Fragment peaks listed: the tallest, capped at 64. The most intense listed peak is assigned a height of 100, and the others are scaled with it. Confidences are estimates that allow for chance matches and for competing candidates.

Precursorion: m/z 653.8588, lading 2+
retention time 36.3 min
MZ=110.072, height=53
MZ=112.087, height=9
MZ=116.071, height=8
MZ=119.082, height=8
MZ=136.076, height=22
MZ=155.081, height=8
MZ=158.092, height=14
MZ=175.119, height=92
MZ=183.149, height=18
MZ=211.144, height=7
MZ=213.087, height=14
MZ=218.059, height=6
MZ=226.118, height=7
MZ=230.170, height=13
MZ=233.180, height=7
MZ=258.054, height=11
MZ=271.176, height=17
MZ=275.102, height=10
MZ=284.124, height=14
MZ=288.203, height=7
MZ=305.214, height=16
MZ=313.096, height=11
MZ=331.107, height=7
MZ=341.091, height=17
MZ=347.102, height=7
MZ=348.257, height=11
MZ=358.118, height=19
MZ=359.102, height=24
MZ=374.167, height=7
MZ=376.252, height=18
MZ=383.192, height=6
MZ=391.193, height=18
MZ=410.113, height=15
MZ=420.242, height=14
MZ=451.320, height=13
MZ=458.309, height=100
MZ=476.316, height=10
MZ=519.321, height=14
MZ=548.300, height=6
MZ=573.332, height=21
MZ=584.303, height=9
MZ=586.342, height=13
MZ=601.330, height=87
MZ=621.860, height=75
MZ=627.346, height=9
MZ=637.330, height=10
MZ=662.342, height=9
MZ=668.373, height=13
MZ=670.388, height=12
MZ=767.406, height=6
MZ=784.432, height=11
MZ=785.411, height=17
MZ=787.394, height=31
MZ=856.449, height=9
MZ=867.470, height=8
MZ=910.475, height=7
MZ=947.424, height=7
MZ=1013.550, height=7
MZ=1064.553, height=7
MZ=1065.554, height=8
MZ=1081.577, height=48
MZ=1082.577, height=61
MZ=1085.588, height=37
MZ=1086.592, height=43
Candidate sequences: {"[+304.2071]-AM[+15.9949]NPDAVLR": 0.99}
Precursor error: -0.4 ppm | Backbone bonds with an ion: 7 of 8 | Protein match: 3'(2'),5'-bisphosphate nucleotidase 1 (BPNT1, O95861) | Location: 209-217 | Species: Homo sapiens | Peptide ends: one end was not made by the enzyme | Order taken from the database: A6-V7
Peak identities: {"175.119": "y1 +R", "288.203": "y2 +L", "458.309": "y4 +AV", "573.332": "y5 +D", "670.388": "y6 +P", "784.432": "y7 +N", "376.252": "b1 +[+304.2071]-A", "637.330": "b3 +M[+15.9949]N", "158.092": "y1-17", "271.176": "y2-17", "767.406": "y7-17", "867.470": "y8-64", "785.411": "b5-64", "856.449": "b6-64", "348.257": "a1", "621.860": "p-64^2", "284.124": "int. PDA", "383.192": "int. PDAV", "112.087": "immonium R-17", "305.214": "cleaved tag"}

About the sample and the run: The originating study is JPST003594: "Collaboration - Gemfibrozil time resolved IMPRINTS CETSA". Sample origin: Homo sapiens. Enzyme: trypsin. Instrument and fragmentation method: Q Exactive, HCD.